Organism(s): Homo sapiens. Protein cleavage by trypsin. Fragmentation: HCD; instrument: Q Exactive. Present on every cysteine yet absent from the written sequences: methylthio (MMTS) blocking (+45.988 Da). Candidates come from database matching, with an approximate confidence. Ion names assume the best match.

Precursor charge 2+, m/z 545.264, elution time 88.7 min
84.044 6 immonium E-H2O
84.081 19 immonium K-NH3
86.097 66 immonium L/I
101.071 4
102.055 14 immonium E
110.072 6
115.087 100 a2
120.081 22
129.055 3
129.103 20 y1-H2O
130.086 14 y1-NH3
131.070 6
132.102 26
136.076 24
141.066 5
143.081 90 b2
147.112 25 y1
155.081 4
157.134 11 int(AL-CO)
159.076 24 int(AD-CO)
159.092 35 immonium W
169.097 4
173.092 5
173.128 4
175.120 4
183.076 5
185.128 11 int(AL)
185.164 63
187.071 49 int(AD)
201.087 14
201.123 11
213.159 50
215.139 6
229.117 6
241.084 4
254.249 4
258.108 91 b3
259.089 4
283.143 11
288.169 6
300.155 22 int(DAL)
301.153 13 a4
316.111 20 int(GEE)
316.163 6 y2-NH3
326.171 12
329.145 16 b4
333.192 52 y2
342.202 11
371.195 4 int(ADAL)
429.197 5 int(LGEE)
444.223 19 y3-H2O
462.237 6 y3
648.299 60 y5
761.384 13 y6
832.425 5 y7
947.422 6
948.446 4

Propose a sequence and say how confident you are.
AADALGEEWK (99%)

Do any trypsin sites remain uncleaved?
There are none.

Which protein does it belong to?
Small ribosomal subunit protein eS6 (RPS6, P62753), residues 37 to 46.

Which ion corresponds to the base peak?
That peak, m/z 115.087, is a2: the first 2 residues (AA), charge 1+, minus CO.

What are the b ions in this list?
b2, b3 and b4.